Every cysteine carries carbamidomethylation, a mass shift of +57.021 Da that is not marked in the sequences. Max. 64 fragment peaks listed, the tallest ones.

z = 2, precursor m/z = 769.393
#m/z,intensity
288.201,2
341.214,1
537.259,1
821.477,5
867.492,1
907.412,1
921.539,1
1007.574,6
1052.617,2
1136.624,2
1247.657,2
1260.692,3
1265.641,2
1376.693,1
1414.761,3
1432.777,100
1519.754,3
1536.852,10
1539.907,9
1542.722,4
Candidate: GSEQESVK(hib)EFLAK
Chance of being right: 0.30
Close rivals: GSEQESVKEFLAK(hib) (0.10)
Localization is not certain.
Neutral mass: 1536.771 Da
Identified fragments, assuming the first: 821.48 -> y(6)+, 1007.57 -> y(8)+, 1136.62 -> y(9)+, 1247.66 -> y(10)-NH3+, 1376.69 -> y(11)-NH3+

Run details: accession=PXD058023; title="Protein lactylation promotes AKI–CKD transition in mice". Sample: Mus musculus. Recorded for this sample: material: kidney. Protein cleavage by trypsin. The spectra were recorded on timsTOF Pro. Multiply charged fragments may be listed at their singly charged m/z, since the data were charge-deconvoluted.